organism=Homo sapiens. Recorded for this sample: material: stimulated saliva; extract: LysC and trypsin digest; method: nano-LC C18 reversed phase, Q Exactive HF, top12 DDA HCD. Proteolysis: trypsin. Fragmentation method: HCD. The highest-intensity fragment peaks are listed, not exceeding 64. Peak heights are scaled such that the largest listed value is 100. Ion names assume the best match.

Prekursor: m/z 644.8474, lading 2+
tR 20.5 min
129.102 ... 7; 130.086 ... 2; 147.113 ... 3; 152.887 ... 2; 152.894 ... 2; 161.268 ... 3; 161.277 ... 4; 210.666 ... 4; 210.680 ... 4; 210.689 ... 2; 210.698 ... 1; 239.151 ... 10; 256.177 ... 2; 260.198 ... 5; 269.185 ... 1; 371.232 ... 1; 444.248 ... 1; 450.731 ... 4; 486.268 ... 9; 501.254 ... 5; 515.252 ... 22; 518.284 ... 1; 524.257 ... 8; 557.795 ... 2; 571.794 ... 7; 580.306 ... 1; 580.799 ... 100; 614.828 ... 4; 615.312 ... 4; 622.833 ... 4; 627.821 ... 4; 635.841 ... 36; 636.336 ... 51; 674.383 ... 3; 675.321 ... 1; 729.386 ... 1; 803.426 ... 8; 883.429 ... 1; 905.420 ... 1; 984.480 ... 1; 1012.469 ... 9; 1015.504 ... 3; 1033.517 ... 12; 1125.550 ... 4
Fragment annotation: [(147.113, "y1 +K"), (260.198, "y2 +I"), (518.284, "y4 +EQ[+0.9840]"), (674.383, "y5 +R"), (803.426, "y6 +E"), (1033.517, "y8 +TE"), (256.177, "b2 +VR"), (486.268, "b4 +TE"), (615.312, "b5 +E"), (450.731, "b7 2+ +RE"), (515.252, "b8 2+ +Q[+0.9840]"), (571.794, "b9 2+ +I"), (129.102, "y1-H2O"), (130.086, "y1-NH3"), (371.232, "y3-H2O"), (501.254, "y4-NH3"), (1015.504, "y8-H2O"), (239.151, "b2-NH3"), (883.429, "b7-NH3"), (1012.469, "b8-NH3"), (1125.550, "b9-NH3"), (635.841, "precursor-H2O 2+"), (636.336, "precursor-NH3 2+")]
Peptide: VRTEEREQ[+0.9840]IK
ID confidence: 99%
Close rivals: none found
Modifications: deamidation on Q8; Calculated mass: 1287.6783 Da; Precursor mass error: +1.5 ppm; Bonds covered: 7 of 9; Neutral mass: 1287.680 Da